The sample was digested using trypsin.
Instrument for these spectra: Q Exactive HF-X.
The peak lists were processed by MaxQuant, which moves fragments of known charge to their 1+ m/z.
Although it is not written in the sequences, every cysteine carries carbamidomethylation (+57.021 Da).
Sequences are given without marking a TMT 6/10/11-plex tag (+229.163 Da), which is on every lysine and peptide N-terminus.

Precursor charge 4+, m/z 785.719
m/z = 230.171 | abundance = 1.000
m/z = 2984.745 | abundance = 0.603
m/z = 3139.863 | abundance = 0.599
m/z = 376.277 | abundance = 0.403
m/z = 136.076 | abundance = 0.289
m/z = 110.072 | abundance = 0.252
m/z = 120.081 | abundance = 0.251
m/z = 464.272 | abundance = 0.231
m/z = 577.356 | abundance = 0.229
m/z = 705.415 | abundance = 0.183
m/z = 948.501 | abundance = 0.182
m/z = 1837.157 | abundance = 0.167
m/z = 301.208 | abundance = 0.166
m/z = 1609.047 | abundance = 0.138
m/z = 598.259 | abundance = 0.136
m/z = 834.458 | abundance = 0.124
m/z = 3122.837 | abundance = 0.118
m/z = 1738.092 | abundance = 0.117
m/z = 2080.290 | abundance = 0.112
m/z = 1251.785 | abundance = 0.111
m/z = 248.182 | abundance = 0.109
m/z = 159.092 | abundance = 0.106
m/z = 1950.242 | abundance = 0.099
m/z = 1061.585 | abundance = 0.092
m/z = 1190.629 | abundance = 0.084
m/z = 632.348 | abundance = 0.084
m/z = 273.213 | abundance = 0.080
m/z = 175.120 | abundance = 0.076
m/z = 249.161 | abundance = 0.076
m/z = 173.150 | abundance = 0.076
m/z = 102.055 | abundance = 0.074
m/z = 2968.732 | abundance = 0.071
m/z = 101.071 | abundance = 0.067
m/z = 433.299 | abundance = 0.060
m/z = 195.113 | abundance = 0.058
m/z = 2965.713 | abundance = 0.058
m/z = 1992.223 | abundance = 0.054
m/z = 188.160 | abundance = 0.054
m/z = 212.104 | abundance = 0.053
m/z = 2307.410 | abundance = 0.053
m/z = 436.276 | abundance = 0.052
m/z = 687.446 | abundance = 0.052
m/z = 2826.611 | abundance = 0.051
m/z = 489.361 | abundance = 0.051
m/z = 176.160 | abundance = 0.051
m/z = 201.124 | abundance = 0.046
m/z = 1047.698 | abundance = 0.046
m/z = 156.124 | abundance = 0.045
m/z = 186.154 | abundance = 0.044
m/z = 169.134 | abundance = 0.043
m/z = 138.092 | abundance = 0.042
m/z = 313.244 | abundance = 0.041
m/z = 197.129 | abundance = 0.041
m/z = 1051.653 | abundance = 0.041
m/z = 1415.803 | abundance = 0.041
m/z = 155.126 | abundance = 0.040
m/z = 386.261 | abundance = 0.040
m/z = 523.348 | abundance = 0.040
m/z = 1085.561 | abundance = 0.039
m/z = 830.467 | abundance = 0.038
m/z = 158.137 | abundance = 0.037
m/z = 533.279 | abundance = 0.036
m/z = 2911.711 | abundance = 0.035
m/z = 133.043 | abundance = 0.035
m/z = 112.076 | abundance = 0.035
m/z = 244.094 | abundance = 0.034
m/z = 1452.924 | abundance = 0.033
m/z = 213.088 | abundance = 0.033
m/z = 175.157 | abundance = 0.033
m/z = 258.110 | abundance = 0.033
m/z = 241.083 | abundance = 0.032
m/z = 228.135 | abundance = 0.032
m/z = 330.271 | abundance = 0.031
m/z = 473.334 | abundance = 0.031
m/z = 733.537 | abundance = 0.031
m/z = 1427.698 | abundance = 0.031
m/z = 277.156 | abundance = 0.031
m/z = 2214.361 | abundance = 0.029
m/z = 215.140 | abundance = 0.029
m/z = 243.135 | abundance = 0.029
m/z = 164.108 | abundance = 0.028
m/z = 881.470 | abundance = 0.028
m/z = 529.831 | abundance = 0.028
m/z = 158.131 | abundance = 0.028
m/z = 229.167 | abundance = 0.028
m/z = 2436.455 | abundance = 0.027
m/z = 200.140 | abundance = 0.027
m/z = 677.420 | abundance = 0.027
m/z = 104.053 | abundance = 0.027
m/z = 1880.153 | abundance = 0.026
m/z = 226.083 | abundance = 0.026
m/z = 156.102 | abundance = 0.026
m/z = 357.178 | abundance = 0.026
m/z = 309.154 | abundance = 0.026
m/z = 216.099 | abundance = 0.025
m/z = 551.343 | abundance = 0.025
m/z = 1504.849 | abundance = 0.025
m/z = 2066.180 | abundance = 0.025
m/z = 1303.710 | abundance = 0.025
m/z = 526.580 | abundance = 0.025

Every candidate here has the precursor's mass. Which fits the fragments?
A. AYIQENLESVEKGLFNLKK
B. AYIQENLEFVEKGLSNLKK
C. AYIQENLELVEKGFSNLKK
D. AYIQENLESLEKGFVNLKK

The answer is C.

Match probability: 99%
Peak labels:
  376.28 y1
  733.54 y2
  1047.70 y5
  1251.79 y7
  1609.05 y8
  1738.09 y9
  1837.16 y10
  1950.24 y11
  301.21 b1
  464.27 b2
  577.36 b3
  705.42 b4
  834.46 b5
  948.50 b6
  1061.59 b7
  1190.63 b8
  1303.71 b9
  273.21 a1
  436.28 a2
  677.42 a4
  3139.86 p
  357.18 int. ENL
  101.07 imm(Q)
  102.06 imm(E)
  120.08 imm(F)
  136.08 imm(Y)
  230.17 cleaved tag